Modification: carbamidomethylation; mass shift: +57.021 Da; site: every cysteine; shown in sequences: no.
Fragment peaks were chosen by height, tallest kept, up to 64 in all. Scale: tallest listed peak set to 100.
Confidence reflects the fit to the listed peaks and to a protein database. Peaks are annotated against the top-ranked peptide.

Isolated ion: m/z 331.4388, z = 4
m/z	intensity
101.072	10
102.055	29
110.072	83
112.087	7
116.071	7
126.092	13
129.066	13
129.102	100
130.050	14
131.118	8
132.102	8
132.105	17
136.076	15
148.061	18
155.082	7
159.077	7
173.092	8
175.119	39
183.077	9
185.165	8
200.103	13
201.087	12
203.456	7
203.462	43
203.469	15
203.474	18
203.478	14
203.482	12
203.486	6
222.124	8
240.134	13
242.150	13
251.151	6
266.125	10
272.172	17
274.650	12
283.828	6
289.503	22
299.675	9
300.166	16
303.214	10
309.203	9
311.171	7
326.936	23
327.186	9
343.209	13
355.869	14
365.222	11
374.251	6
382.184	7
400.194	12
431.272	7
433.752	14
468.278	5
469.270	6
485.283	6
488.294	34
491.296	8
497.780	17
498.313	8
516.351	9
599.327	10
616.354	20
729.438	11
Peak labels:
y1: 175.119
y2: 303.214
y3: 374.251
y4: 431.272
y5: 488.294
y6: 616.354
y7: 729.438
y7^2+: 365.222
y8^2+: 433.752
y8^3+: 289.503
y9^2+: 469.270
y10^2+: 497.780
y11^3+: 355.869
y6-17: 599.327
y6-17^2+: 300.166
b2-18: 240.134
b3-18: 311.171
a1: 102.055
p-18^4+: 326.936
int. AG: 129.066
int. AGA: 200.103
int. LQ: 242.150
int. HL: 251.151
int. GAH: 266.125
imm. Q: 101.072
imm. H: 110.072
imm. R-17: 112.087
p-18^4+ M+1: 327.186
Rank 1: EKAGAHLQGGAKR 99%
Mods: none
Theoretical neutral mass: 1321.7215 Da
Error: +3.5 ppm
From protein: Glyceraldehyde-3-phosphate dehydrogenase (GAPDH, P04406)
Location: 106-118
Neutral mass: 1321.726 Da
Order not shown by the fragments: E1-K2

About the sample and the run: Biological source: Homo sapiens. Peptides were fragmented with HCD.